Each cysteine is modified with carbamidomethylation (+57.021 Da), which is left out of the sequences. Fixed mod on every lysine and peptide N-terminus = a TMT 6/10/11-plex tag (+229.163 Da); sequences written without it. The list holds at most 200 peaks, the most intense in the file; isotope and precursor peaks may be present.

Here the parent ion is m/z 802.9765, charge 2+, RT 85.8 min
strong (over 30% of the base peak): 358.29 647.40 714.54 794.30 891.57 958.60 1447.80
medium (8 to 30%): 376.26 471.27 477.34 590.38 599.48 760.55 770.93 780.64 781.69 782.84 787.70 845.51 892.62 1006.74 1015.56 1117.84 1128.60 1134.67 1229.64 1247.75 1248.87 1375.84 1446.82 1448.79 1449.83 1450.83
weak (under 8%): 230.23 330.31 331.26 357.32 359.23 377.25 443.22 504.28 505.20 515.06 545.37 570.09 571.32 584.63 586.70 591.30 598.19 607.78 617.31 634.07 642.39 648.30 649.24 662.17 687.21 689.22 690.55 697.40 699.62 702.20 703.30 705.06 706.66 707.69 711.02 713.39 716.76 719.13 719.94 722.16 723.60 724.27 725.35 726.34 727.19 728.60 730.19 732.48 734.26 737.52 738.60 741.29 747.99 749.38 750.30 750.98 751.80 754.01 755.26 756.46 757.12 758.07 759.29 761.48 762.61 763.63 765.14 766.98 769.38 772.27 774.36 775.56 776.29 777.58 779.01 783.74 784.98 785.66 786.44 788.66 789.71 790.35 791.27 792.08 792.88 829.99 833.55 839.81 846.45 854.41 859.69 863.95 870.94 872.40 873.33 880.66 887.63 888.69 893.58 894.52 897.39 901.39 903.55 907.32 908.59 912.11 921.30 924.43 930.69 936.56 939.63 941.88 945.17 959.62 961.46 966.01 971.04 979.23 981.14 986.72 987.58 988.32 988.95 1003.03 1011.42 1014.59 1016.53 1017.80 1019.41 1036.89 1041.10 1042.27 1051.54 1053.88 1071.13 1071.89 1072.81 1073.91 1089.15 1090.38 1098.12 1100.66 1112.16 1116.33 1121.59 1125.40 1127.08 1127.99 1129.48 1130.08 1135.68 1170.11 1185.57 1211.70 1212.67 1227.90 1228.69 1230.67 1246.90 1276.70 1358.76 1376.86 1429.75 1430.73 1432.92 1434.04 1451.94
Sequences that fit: {"QIQDMLGLTK": "confident"}
Formula: C65[13C]8H127N15[15N]2O20S
Calculated mass: 1603.9373 Da
Mass error: +0.7 ppm
Intensity explained: 51%
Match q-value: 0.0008
Neutral mass: 1603.938 Da
Peak identities:
mz,ion
714.54,b4
891.57,y6
794.30,precursor-18^2
647.40,y4
958.60,b6
358.29,b1
1247.75,y9
1006.74,y7
477.34,y2
845.51,b5
760.55,y5
471.27,b2
1128.60,b8
376.26,y1
1134.67,y8
599.48,b3
892.62,y6 isotope
1015.56,b7
1229.64,b9
590.38,y3
1248.87,y9 isotope
1135.68,y8 isotope
959.62,b6 isotope
648.30,y4 isotope
330.31,a1
1016.53,b7 isotope
571.32,a3
1129.48,b8 isotope
1211.70,b9-18
761.48,y5 isotope
846.45,b5 isotope
697.40,b4-17
377.25,y1 isotope
591.30,y3 isotope

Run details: This sample is of Homo sapiens origin. Recorded for this sample: material: bronchoalveolar lavage fluid supernatant; mixed groups: active TB pretreatment and end of treatment in one TMT set; extract: albumin and IgG depleted, C18 StageTip fractionated peptides; fraction: fraction 8. Peptides were generated by digestion with trypsin. MS instrument: Orbitrap Fusion Lumos | fragmentation: CID. Low-resolution MS/MS; allow 0.5 m/z on fragment masses.